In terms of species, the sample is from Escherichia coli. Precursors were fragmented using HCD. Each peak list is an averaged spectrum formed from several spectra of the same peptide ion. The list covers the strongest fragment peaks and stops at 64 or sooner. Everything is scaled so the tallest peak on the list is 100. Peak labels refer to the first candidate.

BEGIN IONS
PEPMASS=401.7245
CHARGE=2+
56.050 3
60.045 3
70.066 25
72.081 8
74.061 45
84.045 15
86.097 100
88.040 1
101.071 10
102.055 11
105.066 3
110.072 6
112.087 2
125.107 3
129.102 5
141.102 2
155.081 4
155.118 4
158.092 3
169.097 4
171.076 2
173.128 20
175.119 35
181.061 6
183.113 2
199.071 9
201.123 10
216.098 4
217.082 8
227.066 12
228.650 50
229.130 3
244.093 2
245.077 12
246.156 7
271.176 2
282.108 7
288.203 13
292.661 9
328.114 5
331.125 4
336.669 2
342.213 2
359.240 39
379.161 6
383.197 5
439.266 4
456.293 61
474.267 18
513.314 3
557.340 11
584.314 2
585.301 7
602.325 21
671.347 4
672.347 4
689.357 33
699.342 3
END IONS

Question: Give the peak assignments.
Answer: S immonium (60.045) | Q-NH3 immonium (84.045) | L/I immonium (86.097) | D immonium (88.040) | Q immonium (101.071) | R-NH3 immonium (112.087) | y1-NH3 (158.092) | a2 (173.128) | y1 (175.119) | b2-H2O (183.113) | b2 (201.123) | internal SQ (216.098) | y2-NH3 (229.130) | internal QD (244.093) | y2 (246.156) | y5-H2O++ (292.661) | internal SQD (331.125) | y6-NH3++ (336.669) | y3-NH3 (342.213) | y3 (359.240) | y4 (474.267) | y5-H2O (584.314) | y5-NH3 (585.301) | y5 (602.325) | y6-H2O (671.347) | y6 (689.357)

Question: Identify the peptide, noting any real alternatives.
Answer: {"LSQDLAR": "99%"}

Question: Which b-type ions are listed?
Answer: b2.

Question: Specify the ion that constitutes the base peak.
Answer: m/z 86.097 is labelled L/I immonium, which refers to the immonium ion of leucine or isoleucine.